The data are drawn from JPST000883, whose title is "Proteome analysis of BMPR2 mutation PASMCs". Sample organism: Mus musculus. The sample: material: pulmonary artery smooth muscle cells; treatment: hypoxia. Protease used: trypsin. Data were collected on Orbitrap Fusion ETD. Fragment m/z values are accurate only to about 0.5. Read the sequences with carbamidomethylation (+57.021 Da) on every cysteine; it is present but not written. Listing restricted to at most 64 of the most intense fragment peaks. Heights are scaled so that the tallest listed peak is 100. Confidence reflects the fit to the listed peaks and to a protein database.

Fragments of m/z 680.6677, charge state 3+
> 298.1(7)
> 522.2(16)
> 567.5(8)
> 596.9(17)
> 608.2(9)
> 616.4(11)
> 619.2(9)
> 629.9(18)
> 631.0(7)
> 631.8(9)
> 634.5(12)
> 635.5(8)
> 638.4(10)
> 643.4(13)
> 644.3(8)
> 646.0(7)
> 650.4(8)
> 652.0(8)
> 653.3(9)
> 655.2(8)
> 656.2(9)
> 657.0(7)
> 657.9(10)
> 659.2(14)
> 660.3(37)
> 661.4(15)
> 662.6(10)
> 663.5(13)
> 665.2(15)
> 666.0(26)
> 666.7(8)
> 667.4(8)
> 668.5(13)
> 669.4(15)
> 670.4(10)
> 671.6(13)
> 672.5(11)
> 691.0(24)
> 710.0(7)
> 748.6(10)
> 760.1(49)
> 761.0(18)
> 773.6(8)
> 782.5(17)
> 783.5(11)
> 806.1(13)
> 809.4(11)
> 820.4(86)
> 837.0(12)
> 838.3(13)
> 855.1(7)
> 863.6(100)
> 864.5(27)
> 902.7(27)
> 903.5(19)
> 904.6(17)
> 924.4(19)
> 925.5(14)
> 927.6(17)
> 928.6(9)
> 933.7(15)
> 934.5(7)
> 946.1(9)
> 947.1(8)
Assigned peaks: y6 (809.4), y7 (924.4), y10(2+) (634.5), y11(2+) (691.0), y12(2+) (748.6), y13(2+) (806.1), y14(2+) (863.6), y15(2+) (927.6), b5 (660.3), b10(2+) (616.4), b13(2+) (820.4), b15(2+) (933.7), b2-NH3 (298.1), b5+i (661.4), y7+i (925.5)
Suggested sequence: WKDDDISQKDMYNIIR
Confidence: 0.99
Modified residues: none; Chemical formula: C89H138N24O29S; Calculated monoisotopic mass: 2038.9782 Da; Error: +1.5 ppm; Explained intensity: 39%; Backbone bonds with an ion: 10 of 15; Protein match: Holocytochrome c-type synthase (Hccs, P53702); Protein positions: 141-156; Taxon: Mus musculus; Precursor neutral mass: 2038.981 Da